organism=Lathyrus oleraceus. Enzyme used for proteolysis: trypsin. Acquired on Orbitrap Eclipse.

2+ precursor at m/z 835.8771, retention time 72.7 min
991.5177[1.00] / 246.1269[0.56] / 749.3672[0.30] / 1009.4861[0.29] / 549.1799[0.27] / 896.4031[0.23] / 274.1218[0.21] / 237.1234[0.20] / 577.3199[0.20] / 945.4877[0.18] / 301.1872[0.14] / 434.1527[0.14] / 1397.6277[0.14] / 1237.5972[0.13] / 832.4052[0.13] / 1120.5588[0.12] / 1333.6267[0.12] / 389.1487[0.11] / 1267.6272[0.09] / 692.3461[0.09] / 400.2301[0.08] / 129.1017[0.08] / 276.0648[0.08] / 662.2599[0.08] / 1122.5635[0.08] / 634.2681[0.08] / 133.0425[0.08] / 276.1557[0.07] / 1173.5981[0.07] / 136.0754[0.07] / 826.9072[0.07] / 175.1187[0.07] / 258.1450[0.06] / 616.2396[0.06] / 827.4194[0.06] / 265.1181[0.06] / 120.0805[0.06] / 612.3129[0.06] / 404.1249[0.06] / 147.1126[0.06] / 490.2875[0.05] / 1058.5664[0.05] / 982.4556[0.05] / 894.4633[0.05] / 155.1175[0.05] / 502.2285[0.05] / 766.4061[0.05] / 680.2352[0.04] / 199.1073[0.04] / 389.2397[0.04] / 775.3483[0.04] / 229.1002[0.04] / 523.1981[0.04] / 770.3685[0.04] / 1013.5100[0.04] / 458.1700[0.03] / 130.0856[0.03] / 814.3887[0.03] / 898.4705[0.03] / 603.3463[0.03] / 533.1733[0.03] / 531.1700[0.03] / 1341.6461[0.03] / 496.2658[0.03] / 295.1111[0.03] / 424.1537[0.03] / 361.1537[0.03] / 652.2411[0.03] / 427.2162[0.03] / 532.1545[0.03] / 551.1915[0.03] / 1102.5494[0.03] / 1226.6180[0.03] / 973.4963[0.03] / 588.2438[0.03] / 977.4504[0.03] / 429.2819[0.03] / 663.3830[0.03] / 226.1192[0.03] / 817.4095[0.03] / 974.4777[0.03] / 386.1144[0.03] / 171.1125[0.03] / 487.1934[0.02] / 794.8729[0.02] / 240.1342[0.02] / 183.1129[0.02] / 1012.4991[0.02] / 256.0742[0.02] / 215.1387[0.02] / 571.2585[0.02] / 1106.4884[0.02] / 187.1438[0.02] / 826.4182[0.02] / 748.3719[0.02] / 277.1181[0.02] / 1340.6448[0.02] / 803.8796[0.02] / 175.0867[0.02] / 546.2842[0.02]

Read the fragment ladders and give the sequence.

For the precursor at m/z 835.8771 in charge state 2+, the neutral mass is 1669.740 Da.

With water plus a proton (19.018) as the starting point, the y ladder from the C-terminus reads:
y1 147.1126: +128.0948 = K
y2 276.1557: +129.0431 = E
y3 389.2397: +113.0840 = L/I
y4 490.2875: +101.0478 = T
y5 577.3199: +87.0324 = S
y6 692.3461: +115.0262 = a mass that would fit D
y7 749.3672: +57.0211 = G
y8 896.4031: +147.0359 = M(+15.99)
y9 1009.4861: +113.0830 = L/I
y10 1122.5635: +113.0774 = L/I
y11 1237.5972: +115.0337 = D
y12 1397.6277: +160.0305 = C(+57.02)
Last y ion to whole peptide (MH+): 273.12 = a gap, perhaps C(+57.02) + L/I, or S + W

b series, N-terminal end first, starting from the mass of a proton (1.007):
b2 274.1218: +273.1145 = a gap, perhaps C(+57.02) + L/I, or S + W
b3 434.1527: +160.0309 = C(+57.02)
b4 549.1799: +115.0272 = D
b5 662.2599: +113.0800 = L/I
b6 775.3483: +113.0884 = L/I

So far the sequence reads <gap 273.1145>C[Carbamidomethyl]DLLM[Oxidation]G<gap 115.0262>STLEK, with masses in place of the unread parts. Leu and Ile weigh the same, so both are written L.

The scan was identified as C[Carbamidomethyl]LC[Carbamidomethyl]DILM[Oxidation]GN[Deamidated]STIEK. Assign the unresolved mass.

273.1145: C[Carbamidomethyl]L, 273.115 by calculation
115.0262: N[Deamidated], 115.027 by calculation
Peptide mass: 1669.736 Da (calculated).

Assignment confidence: very high
Assignments: y1 +K (147.1126); y2 +E (276.1557); y3 +I (389.2397); y4 +T (490.2875); y5 +S (577.3199); y6 +N[Deamidated] (692.3461); y7 +G (749.3672); y8 +M[Oxidation] (896.4031); y9 +L (1009.4861); y10 +I (1122.5635); y11 +D (1237.5972); y12 +C[Carbamidomethyl] (1397.6277); b2 +C[Carbamidomethyl]L (274.1218); b3 +C[Carbamidomethyl] (434.1527); b4 +D (549.1799); b5 +I (662.2599); b6 +L (775.3483); y1-18 (129.1017); y1-17 (130.0856); y2-18 (258.1450); y8-64 (832.4052); y9-64 (945.4877); y10-64 (1058.5664); y11-64 (1173.5981); y12-64 (1333.6267); b4-18 (531.1700); a1 (133.0425); a2 (246.1269); a5 (634.2681); precursor-64^2 (803.8796); int TI-28 (187.1438); int TI (215.1387); int C[Carbamidomethyl]D (276.0648); int LC[Carbamidomethyl]D (389.1487)